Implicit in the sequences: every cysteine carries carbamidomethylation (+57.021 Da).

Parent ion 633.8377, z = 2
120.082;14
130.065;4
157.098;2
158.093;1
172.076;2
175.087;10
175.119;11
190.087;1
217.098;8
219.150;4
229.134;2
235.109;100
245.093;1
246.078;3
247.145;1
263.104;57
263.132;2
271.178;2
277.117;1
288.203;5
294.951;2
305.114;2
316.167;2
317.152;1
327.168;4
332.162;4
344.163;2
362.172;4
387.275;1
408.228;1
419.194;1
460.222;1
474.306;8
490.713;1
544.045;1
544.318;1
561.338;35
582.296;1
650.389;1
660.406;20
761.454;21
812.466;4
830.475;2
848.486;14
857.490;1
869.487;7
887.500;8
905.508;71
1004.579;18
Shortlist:
1. DFVGSTVSSVLR (99%)
Monoisotopic mass: 1265.6616 Da
Intensity explained: 86%
Backbone bonds with an ion: 10 of 11
Protein's organism: Homo sapiens
Observed mass: 1265.661 Da
Residues the ladder does not order: D1-F2
Peak identities:
120.082;14 [immonium F]
130.065;4 [?]
157.098;2 [internal-VG]
158.093;1 [y1-NH3]
172.076;2 [?]
175.087;10 [?]
175.119;11 [y1]
190.087;1 [?]
217.098;8 [?]
219.150;4 [internal-FV-CO]
229.134;2 [?]
235.109;100 [a2]
245.093;1 [b2-H2O]
246.078;3 [?]
247.145;1 [internal-FV]
263.104;57 [b2]
263.132;2 [?]
271.178;2 [y2-NH3]
277.117;1 [?]
288.203;5 [y2]
294.951;2 [?]
305.114;2 [?]
316.167;2 [?]
317.152;1 [?]
327.168;4 [?]
332.162;4 [?]
344.163;2 [b3-H2O]
362.172;4 [b3]
387.275;1 [y3]
408.228;1 [?]
419.194;1 [b4]
460.222;1 [?]
474.306;8 [y4]
490.713;1 [?]
544.045;1 [?]
544.318;1 [?]
561.338;35 [y5]
582.296;1 [?]
650.389;1 [?]
660.406;20 [y6]
761.454;21 [y7]
812.466;4 [?]
830.475;2 [y8-H2O]
848.486;14 [y8]
857.490;1 [?]
869.487;7 [?]
887.500;8 [y9-H2O]
905.508;71 [y9]
1004.579;18 [y10]

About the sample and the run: The sample under study is from Homo sapiens. The protease used was trypsin. The data were collected using HCD fragmentation.